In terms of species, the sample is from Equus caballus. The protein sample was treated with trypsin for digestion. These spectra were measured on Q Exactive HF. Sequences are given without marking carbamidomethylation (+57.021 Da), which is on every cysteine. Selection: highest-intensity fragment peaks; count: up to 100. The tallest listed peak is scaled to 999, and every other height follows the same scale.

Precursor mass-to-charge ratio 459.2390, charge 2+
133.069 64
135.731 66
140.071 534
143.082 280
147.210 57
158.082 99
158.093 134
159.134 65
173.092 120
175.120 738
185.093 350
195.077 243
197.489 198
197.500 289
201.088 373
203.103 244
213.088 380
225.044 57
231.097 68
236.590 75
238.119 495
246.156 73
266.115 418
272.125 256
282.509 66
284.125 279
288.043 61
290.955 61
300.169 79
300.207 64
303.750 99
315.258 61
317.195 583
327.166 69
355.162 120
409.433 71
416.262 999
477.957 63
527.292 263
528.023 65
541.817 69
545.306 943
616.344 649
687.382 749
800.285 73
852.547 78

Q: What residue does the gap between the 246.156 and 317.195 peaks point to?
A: The gap equals 71.039 and corresponds to alanine (A), which has a residue mass of 71.037.

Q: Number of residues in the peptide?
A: 9 residues.

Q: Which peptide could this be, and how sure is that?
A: ETAAEVAAR (99%)

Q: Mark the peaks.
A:
143.082 → internal AA
158.093 → y1-NH3
173.092 → internal TA
175.120 → y1
201.088 → internal AE
203.103 → a2
213.088 → b2-H2O
231.097 → b2
246.156 → y2
272.125 → internal AAE
284.125 → b3-H2O
300.169 → y3-NH3
317.195 → y3
355.162 → b4-H2O
416.262 → y4
527.292 → y5-H2O
545.306 → y5
616.344 → y6
687.382 → y7

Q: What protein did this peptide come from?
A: Lactotransferrin (LTF, O77811), residues 339 to 347.